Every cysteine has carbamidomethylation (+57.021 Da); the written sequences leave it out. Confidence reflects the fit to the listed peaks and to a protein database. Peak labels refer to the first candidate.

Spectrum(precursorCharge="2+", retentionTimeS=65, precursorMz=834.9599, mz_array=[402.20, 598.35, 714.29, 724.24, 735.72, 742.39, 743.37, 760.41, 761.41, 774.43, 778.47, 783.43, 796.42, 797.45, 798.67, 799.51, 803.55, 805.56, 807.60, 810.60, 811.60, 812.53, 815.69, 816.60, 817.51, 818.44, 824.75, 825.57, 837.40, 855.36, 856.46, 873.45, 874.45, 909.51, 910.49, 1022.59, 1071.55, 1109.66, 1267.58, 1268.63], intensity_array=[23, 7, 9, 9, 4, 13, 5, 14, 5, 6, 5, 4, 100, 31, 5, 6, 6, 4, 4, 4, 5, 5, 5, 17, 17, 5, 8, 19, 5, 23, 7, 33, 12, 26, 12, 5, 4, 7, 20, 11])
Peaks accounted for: y4 (402.20); y6 (598.35); b7-18 (742.39); b7 (760.41); b7 isotope (761.41); y8-18 (778.47); y8 (796.42); y8 isotope (797.45); b8-18 (855.36); b8 (873.45); b8 isotope (874.45); y9 (909.51); y9 isotope (910.49); y10 (1022.59); b10 (1071.55); y11 (1109.66); b12 (1267.58); b12 isotope (1268.63)
Sequence: VVMTESLLPTPVPASK [90%]
Mods: none
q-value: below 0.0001

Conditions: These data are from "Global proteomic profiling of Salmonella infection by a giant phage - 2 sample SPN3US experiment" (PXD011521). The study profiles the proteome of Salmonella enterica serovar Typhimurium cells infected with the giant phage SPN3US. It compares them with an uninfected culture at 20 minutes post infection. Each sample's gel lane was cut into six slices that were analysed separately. The sample was digested using trypsin. The data come from LTQ Orbitrap Velos. Fragment tolerance: 0.5 m/z.